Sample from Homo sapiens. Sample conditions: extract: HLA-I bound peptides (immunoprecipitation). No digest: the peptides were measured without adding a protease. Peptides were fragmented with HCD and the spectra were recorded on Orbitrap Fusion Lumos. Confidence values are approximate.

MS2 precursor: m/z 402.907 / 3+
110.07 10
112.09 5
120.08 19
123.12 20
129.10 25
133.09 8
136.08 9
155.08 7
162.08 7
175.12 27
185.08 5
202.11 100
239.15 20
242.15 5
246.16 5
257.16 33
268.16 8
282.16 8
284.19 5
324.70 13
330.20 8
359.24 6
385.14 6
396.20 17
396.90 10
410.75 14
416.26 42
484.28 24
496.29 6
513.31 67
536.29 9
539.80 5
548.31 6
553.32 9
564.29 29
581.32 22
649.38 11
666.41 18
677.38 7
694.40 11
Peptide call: QQRPALPGLAR
Confidence: confident, 99%
Calculated monoisotopic mass: 1205.6993 Da
Cleavages seen: 6 of 10
Precursor neutral mass: 1205.699 Da
Order not fixed by the main ion series: Q1-A5
Explained peaks:
112.09,immonium R-NH3
155.08,int. PG
175.12,y1
242.15,int. GLA
246.16,y2
257.16,y5²⁺
282.16,b5-H2O²⁺
359.24,y3
396.20,b3-NH3
396.90,parent-H2O³⁺
416.26,y4
496.29,y5-NH3
513.31,y5
553.32,a5
564.29,b5-NH3
581.32,b5
666.41,a6
677.38,b6-NH3
694.40,b6